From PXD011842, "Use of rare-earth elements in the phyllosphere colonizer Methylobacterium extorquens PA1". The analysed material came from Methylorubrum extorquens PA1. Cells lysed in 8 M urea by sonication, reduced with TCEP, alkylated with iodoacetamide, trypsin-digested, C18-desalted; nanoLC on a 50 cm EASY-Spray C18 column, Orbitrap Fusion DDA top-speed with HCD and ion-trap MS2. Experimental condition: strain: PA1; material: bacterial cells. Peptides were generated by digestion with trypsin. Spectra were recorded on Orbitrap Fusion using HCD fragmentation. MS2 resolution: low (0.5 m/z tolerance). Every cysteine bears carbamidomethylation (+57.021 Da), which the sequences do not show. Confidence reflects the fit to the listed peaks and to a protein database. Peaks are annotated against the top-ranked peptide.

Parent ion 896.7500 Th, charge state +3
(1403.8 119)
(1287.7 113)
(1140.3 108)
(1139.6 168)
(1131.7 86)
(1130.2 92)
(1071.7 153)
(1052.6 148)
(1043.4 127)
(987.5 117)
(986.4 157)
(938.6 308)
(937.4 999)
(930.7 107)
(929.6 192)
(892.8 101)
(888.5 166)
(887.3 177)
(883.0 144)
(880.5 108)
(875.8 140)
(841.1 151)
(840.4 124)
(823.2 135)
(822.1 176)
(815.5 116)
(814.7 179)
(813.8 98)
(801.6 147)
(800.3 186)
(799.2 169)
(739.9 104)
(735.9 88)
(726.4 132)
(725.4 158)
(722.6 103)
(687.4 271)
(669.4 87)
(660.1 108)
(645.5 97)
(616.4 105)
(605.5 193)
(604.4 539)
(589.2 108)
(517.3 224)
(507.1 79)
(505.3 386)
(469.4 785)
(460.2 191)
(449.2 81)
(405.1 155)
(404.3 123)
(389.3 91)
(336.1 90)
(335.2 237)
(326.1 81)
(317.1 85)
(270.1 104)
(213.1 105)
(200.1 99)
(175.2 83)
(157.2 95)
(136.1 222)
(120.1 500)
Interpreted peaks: {"y1": 175.2, "y4": 404.3, "y5": 505.3, "y7": 725.4, "y8": 840.4, "y9": 937.4, "y9²⁺": 469.4, "y10": 1052.6, "y11": 1139.6, "y17²⁺": 880.5, "y20²⁺": 1043.4, "b3": 335.2, "b5": 604.4, "b7": 814.7, "b8": 929.6, "y1-H2O": 157.2, "b3-H2O or y3": 317.1, "b12 or y24²⁺": 1287.7, "immonium F": 120.1, "immonium Y": 136.1, "b5 M+1": 605.5, "b8 M+1": 930.7, "y9 M+1": 938.6}
Likeliest peptide: [Carbamyl]-AYGLRPIDGPFGDFSDPDGYTSAAR, probability 85%
Formula: C119H170N32O40
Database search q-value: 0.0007
Order not shown by the fragments: A1-G3, L4-R5, P6-I7, G9-F14, G19-Y20, S22-A24